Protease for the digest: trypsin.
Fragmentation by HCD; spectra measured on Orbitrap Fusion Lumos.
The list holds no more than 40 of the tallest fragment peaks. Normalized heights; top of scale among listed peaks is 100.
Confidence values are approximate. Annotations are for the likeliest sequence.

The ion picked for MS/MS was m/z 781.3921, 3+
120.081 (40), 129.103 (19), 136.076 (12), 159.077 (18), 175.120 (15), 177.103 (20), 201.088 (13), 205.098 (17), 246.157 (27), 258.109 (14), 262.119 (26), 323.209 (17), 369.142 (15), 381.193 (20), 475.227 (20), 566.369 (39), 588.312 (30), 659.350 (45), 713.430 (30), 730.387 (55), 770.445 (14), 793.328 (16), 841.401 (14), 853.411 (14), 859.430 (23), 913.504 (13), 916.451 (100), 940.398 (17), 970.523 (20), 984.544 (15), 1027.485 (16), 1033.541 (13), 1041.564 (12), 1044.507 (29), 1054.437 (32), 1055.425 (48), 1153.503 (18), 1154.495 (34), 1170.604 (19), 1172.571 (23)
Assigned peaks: 175.120 y1; 246.157 y2; 475.227 y4; 588.312 y5; 659.350 y6; 730.387 y7; 859.430 y8; 916.451 y9; 1044.507 y10; 1172.571 y11; 159.077 b1; 770.445 b7; 970.523 b9; 1041.564 b10; 1170.604 b11; 1027.485 y10-NH3; 201.088 EA internal; 258.109 EQ internal
Interpretation: [Carbamidomethyl]-TKLEAAVAEAEQQGEAALNDAR
Chance of being right: 0.40
Other contenders: TKLE[Carbamidomethyl]AAVAEAEQQGEAALNDAR, probability 0.15; TK[Carbamidomethyl]LEAAVAEAEQQGEAALNDAR, probability 0.10; TKLEAAVAE[Carbamidomethyl]AEQQGEAALNDAR, probability 0.05
Observed mass: 2341.154 Da